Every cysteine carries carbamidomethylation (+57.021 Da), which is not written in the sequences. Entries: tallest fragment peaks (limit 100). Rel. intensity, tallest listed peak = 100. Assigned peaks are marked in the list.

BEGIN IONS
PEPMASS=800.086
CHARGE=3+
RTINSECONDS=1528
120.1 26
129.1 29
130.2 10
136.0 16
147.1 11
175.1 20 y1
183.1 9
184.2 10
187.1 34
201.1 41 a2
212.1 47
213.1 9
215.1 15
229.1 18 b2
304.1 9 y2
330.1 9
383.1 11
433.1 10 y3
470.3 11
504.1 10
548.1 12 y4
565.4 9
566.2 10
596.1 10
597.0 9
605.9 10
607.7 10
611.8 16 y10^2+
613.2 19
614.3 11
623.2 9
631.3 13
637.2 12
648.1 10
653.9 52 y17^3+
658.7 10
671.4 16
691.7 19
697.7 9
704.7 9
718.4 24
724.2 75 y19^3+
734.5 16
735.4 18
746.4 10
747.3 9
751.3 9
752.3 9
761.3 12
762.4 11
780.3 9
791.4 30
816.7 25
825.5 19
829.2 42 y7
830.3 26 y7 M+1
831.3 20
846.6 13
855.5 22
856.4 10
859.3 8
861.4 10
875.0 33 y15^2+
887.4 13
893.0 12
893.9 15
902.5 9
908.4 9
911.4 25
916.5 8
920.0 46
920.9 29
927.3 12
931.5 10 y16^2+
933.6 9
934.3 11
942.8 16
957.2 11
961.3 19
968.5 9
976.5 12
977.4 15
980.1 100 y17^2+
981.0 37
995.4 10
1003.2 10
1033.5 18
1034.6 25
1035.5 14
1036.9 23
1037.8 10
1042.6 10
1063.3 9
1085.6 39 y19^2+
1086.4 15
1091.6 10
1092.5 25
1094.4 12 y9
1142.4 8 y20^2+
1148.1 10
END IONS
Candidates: {"DLPNPLVQLADKHQPALDEER": "99%"}
Theoretical neutral mass: 2397.2288 Da
Backbone bonds with an ion: 12 of 20
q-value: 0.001
Neutral mass: 2397.236 Da

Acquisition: The study covers Drosophila melanogaster and Homo sapiens. Sample details: strain: S2. The proteins underwent trypsin digestion. Spectra were acquired on Orbitrap Fusion. Fragment m/z values are accurate only to about 0.5.